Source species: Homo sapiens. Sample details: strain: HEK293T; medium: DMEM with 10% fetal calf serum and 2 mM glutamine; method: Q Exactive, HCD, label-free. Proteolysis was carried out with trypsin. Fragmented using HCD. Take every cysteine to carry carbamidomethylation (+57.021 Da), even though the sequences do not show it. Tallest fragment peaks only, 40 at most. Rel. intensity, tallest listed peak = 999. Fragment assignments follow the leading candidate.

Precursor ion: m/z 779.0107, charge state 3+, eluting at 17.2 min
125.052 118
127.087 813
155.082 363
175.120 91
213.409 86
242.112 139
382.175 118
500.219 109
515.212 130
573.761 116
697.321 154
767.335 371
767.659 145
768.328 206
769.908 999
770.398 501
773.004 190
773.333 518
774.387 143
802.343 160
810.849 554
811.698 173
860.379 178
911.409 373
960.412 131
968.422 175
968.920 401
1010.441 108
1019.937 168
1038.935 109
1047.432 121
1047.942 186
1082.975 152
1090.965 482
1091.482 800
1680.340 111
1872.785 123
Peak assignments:
y1: 175.120
y7: 774.387
y15²⁺: 767.335
y16²⁺: 810.849
y17²⁺: 860.379
y19²⁺: 968.422
y22²⁺: 1090.965
b2: 155.082
b3: 242.112
b6: 515.212
b9: 802.343
y20-NH3²⁺: 1010.441
y21-NH3²⁺: 1038.935
b5-H2O: 382.175
b8-H2O: 697.321
a2: 127.087
prec-H2O³⁺: 773.004
prec-NH3³⁺: 773.333
y19²⁺ isotope: 968.920
Likeliest peptide: GPSGTDTVSGQSNSGNN(deam)GNNGKER
ID confidence: 0.35
Other candidates: GPSGTDTVSGQSN(deam)SGNNGNNGKER (0.30); GPSGTDTVSGQ(deam)SNSGNNGNNGKER (0.15); something else (0.20)
Source protein: Trinucleotide repeat-containing gene 6B protein (TNRC6B, Q9UPQ9)
Species: Homo sapiens
Measured neutral mass: 2334.010 Da